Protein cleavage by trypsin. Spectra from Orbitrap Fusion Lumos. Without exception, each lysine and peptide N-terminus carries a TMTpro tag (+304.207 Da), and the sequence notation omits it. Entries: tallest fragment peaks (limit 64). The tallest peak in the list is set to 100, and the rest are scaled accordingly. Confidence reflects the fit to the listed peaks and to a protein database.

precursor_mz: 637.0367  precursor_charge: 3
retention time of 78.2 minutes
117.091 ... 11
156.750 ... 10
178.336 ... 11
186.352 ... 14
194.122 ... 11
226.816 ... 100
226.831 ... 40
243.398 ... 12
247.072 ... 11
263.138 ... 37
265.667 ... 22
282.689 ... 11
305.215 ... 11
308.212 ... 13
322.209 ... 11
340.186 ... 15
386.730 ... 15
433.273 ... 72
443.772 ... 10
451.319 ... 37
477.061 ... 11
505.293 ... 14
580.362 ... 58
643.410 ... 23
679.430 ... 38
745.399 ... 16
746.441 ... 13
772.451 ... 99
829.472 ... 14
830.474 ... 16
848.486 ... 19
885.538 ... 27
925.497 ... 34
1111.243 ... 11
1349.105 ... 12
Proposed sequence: QPLELVDMVEK
Assignment confidence: 99%
Modified residues: only the fixed ones; Theoretical neutral mass: 1908.0887 Da; Precursor error: -0.2 ppm; Share of listed intensity explained: 49%; Bond coverage: 8 of 10
Peak labels: 247.07 int. DM, 305.22 intact tag, 340.19 int. PLE, 433.27 b1, 451.32 y1, 580.36 y2, 643.41 b3, 679.43 y3, 772.45 b4, 885.54 b5, 925.50 y5